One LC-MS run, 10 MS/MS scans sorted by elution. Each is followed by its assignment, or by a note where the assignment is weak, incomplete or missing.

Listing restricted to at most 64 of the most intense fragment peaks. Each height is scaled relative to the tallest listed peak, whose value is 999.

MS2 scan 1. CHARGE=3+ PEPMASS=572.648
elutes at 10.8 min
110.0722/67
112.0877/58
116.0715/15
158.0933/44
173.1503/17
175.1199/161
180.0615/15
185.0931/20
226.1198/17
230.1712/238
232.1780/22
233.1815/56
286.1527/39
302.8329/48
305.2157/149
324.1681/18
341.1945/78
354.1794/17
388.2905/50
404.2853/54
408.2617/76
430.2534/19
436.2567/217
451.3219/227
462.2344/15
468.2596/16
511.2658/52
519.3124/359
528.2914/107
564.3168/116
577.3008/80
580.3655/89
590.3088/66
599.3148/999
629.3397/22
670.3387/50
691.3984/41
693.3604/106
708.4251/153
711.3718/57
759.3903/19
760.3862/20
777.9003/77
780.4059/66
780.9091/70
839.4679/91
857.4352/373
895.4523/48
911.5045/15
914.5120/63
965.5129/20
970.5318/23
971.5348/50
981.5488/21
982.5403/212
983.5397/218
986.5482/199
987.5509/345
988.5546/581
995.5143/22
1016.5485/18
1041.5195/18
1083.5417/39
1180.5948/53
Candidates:
1. (tmtpro)-VDPSRPMTPQQR (99%)
Organism: Mus musculus
Fragment assignments:
112.0877,immonium R-NH3
158.0933,y1-NH3
175.1199,y1
286.1527,y2-NH3
305.2157,cleaved tag
341.1945,int. PSR
354.1794,int. PQQ
404.2853,b1
430.2534,b5^2
511.2658,y4-NH3
519.3124,b2
528.2914,y4
590.3088,y10-H2O^2
599.3148,y10^2
629.3397,y5
670.3387,int. PSRPMT
760.3862,y6
857.4352,y7
1083.5417,y9-NH3
1180.5948,y10-NH3

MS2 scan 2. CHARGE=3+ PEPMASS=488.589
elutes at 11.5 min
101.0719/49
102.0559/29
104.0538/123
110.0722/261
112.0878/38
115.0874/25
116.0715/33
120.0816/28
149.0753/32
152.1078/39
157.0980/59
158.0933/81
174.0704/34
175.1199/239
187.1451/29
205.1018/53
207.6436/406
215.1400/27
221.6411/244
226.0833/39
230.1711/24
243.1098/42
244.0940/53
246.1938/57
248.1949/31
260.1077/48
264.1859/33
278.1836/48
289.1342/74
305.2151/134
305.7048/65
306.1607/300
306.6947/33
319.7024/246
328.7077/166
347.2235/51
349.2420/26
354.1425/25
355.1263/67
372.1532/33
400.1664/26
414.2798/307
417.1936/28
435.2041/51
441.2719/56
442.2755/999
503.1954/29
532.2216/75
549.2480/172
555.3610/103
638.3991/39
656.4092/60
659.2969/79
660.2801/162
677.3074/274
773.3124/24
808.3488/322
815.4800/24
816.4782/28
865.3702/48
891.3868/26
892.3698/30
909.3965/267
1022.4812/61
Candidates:
1. (tmtpro)-HLTMQNEMR (99%)
Organism: Mus musculus
Fragment assignments:
101.0719,immonium Q
102.0559,immonium E
104.0538,immonium M
110.0722,immonium H
112.0878,immonium R-NH3
158.0933,y1-NH3
175.1199,y1
187.1451,int. LT-CO
215.1400,int. LT
221.6411,b1^2
226.0833,int. NE-H2O
243.1098,int. QN
244.0940,int. NE
260.1077,int. MQ
278.1836,b2^2
289.1342,y2-NH3
305.2151,cleaved tag
306.1607,y2
319.7024,b3-H2O^2
328.7077,b3^2
354.1425,int. QNE-H2O
372.1532,int. QNE
414.2798,a1
417.1936,y3-H2O
435.2041,y3
442.2755,b1
503.1954,int. MQNE
532.2216,y4-NH3
549.2480,y4
555.3610,b2
638.3991,b3-H2O
656.4092,b3
659.2969,y5-H2O
660.2801,y5-NH3
677.3074,y5
808.3488,y6
891.3868,y7-H2O
892.3698,y7-NH3
909.3965,y7
1022.4812,y8

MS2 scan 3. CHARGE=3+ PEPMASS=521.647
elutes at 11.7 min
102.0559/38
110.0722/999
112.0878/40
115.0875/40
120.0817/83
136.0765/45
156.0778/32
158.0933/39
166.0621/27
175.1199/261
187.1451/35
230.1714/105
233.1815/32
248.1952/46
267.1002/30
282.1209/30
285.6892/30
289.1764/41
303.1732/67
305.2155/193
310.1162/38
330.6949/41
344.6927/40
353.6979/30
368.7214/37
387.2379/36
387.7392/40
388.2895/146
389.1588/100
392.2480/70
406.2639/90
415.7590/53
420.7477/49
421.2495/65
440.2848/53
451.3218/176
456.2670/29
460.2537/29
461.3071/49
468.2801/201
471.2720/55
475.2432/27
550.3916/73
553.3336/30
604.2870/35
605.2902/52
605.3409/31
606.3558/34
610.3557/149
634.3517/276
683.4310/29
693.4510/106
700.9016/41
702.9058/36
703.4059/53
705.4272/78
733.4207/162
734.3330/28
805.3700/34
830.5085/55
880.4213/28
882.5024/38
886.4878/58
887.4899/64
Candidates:
1. (tmtpro)-SQNVHK(tmtpro)EL (90%)
Organism: Mus musculus
Fragment assignments:
102.0559,immonium E
110.0722,immonium H
305.2155,cleaved tag
392.2480,b1
415.7590,y4^2
606.3558,a3
634.3517,b3
693.4510,y3
705.4272,a4
733.4207,b4
830.5085,y4

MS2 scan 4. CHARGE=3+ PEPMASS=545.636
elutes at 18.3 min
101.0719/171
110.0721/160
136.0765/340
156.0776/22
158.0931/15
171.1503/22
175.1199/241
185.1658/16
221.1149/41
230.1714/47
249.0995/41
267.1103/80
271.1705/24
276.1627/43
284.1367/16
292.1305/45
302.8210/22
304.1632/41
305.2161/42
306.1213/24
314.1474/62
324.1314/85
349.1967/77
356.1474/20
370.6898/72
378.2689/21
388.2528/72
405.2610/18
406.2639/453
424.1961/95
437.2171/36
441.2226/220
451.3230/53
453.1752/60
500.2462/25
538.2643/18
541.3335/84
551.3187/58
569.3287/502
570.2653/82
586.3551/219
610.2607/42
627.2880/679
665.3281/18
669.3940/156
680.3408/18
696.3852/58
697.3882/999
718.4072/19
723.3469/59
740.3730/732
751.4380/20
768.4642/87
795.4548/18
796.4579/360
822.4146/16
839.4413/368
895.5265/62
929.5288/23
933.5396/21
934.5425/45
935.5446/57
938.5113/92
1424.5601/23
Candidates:
1. (tmtpro)-TYQVVLGEHER (99%)
Organism: Mus musculus
Fragment assignments:
101.0719,immonium Q
110.0721,immonium H
136.0765,immonium Y
158.0931,y1-NH3
175.1199,y1
221.1149,y3^2
249.0995,int. EH-H2O
267.1103,int. EH
292.1305,int. YQ
304.1632,y2
305.2161,cleaved tag
306.1213,int. GEH-H2O
314.1474,y5^2
324.1314,int. GEH
370.6898,y6^2
378.2689,a1
406.2639,b1
424.1961,y3-NH3
437.2171,int. LGEH
441.2226,y3
453.1752,int. GEHE
541.3335,a2
551.3187,b2-H2O
569.3287,b2
570.2653,y4
610.2607,y5-NH3
627.2880,y5
669.3940,a3
697.3882,b3
723.3469,y6-NH3
740.3730,y6
768.4642,a4
796.4579,b4
822.4146,y7-NH3
839.4413,y7
895.5265,b5
938.5113,y8

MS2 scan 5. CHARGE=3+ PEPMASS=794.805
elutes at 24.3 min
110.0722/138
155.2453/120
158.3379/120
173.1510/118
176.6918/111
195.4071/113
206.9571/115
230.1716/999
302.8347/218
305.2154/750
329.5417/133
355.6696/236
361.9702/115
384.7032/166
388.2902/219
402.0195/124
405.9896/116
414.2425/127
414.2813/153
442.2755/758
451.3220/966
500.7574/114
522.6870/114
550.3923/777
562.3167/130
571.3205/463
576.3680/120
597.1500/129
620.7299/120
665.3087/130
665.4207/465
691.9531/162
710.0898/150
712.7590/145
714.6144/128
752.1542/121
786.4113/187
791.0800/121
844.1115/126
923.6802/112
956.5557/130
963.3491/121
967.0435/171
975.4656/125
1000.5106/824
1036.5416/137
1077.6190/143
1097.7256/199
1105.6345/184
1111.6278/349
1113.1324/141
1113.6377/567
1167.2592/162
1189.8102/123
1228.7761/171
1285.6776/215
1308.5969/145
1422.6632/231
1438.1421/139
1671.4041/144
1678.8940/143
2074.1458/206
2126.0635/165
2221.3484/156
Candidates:
1. (tmtpro)-HESQVDSVVK(tmtpro)DVK(tmtpro) (99%)
Organism: Mus musculus
Fragment assignments:
110.0722,immonium H
305.2154,cleaved tag
384.7032,b4-H2O^2
414.2813,a1
442.2755,b1
451.3220,y1
500.7574,b6^2
550.3923,y2
571.3205,b2
665.4207,y3
691.9531,y7^2
786.4113,b4
1000.5106,b6
1097.7256,y4
1285.6776,b9

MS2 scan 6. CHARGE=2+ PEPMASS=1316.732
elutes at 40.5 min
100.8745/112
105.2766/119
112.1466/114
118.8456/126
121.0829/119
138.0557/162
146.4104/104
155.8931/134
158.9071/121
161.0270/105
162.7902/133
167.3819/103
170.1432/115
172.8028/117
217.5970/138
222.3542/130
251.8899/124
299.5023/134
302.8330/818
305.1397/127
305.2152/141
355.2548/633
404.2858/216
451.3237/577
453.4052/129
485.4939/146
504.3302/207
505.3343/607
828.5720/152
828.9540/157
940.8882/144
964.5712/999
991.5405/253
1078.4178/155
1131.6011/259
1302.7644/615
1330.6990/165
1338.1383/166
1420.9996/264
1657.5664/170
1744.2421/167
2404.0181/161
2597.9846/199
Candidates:
1. (tmtpro)-VTPNNTAEAQPLQPTSDLK(tmtpro) (90%)
Organism: Mus musculus
Fragment assignments:
305.2152,cleaved tag
404.2858,b1
451.3237,y1
505.3343,b2
964.5712,y6
1131.6011,b8
1302.7644,y9
1330.6990,b10

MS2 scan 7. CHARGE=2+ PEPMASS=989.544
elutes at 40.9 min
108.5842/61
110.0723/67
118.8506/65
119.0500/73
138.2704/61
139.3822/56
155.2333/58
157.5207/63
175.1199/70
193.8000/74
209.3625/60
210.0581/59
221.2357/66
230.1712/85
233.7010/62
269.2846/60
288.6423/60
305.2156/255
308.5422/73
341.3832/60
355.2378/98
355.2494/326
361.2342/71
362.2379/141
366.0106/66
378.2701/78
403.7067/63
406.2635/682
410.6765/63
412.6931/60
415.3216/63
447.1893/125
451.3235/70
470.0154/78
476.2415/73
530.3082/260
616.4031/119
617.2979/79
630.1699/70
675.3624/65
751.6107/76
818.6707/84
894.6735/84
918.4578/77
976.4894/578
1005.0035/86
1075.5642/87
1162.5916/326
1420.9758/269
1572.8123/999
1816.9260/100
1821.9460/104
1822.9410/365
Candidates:
1. (tmtpro)-TPLAESVPYGEAVANR (90%)
Organism: Mus musculus
Fragment assignments:
175.1199,y1
305.2156,cleaved tag
378.2701,a1
406.2635,b1
447.1893,int. PYGE
530.3082,y5
616.4031,b3
617.2979,int. PYGEAV
976.4894,y9
1075.5642,y10
1162.5916,y11
1572.8123,y15

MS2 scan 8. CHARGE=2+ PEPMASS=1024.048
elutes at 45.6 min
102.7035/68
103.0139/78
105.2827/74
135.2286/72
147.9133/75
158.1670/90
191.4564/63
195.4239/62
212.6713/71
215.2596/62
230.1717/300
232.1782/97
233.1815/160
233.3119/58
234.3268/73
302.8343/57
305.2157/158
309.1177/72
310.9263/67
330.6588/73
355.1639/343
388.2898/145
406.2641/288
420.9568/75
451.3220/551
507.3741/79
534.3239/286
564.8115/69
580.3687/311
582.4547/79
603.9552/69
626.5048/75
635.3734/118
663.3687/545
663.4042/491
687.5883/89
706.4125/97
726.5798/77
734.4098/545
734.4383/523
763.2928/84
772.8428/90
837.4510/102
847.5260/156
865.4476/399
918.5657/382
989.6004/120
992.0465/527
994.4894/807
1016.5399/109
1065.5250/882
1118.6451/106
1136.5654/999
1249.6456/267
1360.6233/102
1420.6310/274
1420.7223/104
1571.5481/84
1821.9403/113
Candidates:
1. (tmtpro)-TQEAMEAALAM(ox)EK(tmtpro) (99%)
Fragment assignments:
305.2157,cleaved tag
406.2641,b1
451.3220,y1
534.3239,b2
580.3687,y2
635.3734,a3
663.3687,b3
663.4042,y3-CH4SO
706.4125,a4
734.4098,b4
734.4383,y4-CH4SO
837.4510,a5
847.5260,y5-CH4SO
865.4476,b5
918.5657,y6-CH4SO
989.6004,y7-CH4SO
992.0465,p-CH4SO^2
994.4894,b6
1065.5250,b7
1118.6451,y8-CH4SO
1136.5654,b8
1249.6456,b9

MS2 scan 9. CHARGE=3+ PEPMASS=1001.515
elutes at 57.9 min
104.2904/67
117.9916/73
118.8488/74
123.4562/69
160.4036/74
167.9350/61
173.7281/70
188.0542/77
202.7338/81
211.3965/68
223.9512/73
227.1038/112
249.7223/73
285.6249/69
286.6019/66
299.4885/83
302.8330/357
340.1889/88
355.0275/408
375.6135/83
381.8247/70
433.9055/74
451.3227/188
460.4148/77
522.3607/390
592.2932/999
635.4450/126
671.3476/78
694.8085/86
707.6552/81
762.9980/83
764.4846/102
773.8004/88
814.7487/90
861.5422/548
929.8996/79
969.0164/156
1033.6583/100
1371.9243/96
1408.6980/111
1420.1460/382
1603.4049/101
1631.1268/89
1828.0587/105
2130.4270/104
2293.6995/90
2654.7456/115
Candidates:
1. (tmtpro)-M(ox)QVPTAEEM(ox)SSLTPESSPELAK(tmtpro) (60%)
Fragment assignments:
340.1889,int. PEL
451.3227,y1
522.3607,y2
635.4450,y3
764.4846,y4
861.5422,y5

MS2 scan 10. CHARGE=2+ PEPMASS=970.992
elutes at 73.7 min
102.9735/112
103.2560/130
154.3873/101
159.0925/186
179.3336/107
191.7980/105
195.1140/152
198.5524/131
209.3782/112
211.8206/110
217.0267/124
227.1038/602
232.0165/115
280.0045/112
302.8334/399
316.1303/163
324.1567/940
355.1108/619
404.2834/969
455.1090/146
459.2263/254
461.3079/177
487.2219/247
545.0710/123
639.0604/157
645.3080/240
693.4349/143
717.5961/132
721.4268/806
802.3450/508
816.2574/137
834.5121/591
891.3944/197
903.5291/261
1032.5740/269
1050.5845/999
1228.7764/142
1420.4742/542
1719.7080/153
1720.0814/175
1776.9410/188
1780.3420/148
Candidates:
1. (tmtpro)-VGPYISEPPEYWEA (90%)
Fragment assignments:
159.0925,immonium W
324.1567,int. EPP
404.2834,b1
461.3079,b2
487.2219,int. PPEY
693.4349,a4
721.4268,b4
802.3450,int. PPEYWE
834.5121,b5
891.3944,y7
903.5291,b6-H2O
1032.5740,b7-H2O
1050.5845,b7

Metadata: The sample is from Mus musculus. Sample conditions: run type: fraction series; material: white adipose tissue; fraction: basic pH reverse phase fraction 26. enzyme=trypsin. The instrument in this experiment was Q Exactive HF; ions were fragmented by HCD.